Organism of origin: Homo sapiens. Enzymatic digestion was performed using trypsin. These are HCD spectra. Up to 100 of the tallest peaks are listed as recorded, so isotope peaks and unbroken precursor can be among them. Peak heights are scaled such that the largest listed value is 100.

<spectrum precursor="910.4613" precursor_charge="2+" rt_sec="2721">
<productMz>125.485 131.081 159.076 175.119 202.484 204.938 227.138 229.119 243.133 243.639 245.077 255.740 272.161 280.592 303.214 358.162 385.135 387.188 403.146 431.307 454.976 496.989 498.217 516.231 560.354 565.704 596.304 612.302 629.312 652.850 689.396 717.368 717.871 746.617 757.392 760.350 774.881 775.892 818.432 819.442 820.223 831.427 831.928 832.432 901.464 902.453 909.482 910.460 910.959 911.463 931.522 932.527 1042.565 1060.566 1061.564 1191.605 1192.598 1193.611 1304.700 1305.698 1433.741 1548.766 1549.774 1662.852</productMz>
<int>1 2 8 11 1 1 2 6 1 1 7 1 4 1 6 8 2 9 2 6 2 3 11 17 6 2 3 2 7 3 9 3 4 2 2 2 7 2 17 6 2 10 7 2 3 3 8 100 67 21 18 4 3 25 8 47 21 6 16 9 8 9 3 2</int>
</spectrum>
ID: SALDEIMEIEEEKKR [0.99]
Modifications: none
Error: +2.6 ppm
Share of listed intensity explained: 88%
Bond coverage: 13 of 14
Protein: DNA/RNA-binding protein KIN17 (KIN, O60870)
Protein positions: 259-273
Species: Homo sapiens
Precursor neutral mass: 1818.908 Da
Stretches of unproven order: S1-A2
Matched peaks: 910.460 prec++, 910.959 prec++ iso1, 1191.605 y(9), 1060.566 y(8), 911.463 prec++ iso2, 931.522 y(7), 516.231 b(5), 818.432 y(6), 1304.700 y(10), 175.119 y(1), 498.217 b(5)-H2O, 831.427 y(13)++, 1548.766 y(12), 387.188 b(4), 689.396 y(5), 1305.698 y(10) iso1, 358.162 int(LDE), 159.076 b(2), 1433.741 y(11), 1061.564 y(8) iso1, 831.928 y(13)++ iso1, 774.881 y(12)++, 629.312 b(6), 245.077 int(DE), 819.442 y(6) iso1, 303.214 y(2), 560.354 y(4), 431.307 y(3), 229.119 int(LD), 272.161 b(3), 932.527 y(7) iso1, 717.871 y(11)++ iso1, 652.850 y(10)++, 717.368 y(11)++, 901.464 prec-H2O++, 596.304 y(9)++, 1042.565 y(8)-H2O, 1549.774 y(12) iso1, 832.432 y(13)++ iso2, 760.350 b(7), 131.081 a(2), 243.133 int(EI)